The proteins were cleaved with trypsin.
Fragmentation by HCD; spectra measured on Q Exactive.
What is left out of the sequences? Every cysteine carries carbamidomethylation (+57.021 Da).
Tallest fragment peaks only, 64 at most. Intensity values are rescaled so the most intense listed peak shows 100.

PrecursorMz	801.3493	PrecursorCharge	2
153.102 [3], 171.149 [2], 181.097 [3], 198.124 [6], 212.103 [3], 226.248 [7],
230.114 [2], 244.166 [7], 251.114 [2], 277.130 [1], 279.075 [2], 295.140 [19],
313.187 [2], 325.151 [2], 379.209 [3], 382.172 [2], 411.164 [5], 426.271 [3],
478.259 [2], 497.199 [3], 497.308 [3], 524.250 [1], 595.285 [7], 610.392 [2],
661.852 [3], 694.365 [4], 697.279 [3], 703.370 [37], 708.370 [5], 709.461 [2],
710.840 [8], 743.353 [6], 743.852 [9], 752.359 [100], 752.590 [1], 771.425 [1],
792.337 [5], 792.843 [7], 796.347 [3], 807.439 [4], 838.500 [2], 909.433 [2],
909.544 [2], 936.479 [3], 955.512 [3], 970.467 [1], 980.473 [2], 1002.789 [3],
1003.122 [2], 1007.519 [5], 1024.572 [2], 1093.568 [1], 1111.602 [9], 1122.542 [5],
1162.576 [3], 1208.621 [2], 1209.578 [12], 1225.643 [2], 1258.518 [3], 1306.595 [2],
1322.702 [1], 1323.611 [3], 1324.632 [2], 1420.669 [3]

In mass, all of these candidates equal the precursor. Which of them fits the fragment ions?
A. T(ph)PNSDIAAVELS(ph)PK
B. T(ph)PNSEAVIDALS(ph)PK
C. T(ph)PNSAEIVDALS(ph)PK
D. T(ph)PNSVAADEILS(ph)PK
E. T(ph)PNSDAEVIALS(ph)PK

E: T(ph)PNSDAEVIALS(ph)PK. Per candidate, the matched b and y ions number 11 for A, 10 for B, 10 for C, 9 for D and 14 for E.

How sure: secure, 99%
Ion assignments: 244.166 y2 | 411.164 y3 | 524.250 y4 | 595.285 y5 | 708.370 y6 | 807.439 y7 | 936.479 y8 | 1007.519 y9 | 1122.542 y10 | 1209.578 y11 | 1323.611 y12 | 1420.669 y13 | 710.840 y13++ | 279.075 b2 | 313.187 y3-H3PO4 | 426.271 y4-H3PO4 | 497.308 y5-H3PO4 | 610.392 y6-H3PO4 | 709.461 y7-H3PO4 | 838.500 y8-H3PO4 | 909.544 y9-H3PO4 | 1024.572 y10-H3PO4 | 1111.602 y11-H3PO4 | 1225.643 y12-H3PO4 | 1306.595 y12-NH3 | 1322.702 y13-H3PO4 | 661.852 y13-H3PO4++ | 181.097 b2-H3PO4 | 295.140 b3-H3PO4 | 382.172 b4-H3PO4 | 497.199 b5-H3PO4 | 697.279 b7-H3PO4 | 796.347 b8-H3PO4 | 909.433 b9-H3PO4 | 980.473 b10-H3PO4 | 752.359 parent-H3PO4++ | 792.337 parent-H2O++ | 212.103 internal-PN | 792.843 parent-H2O++ isotope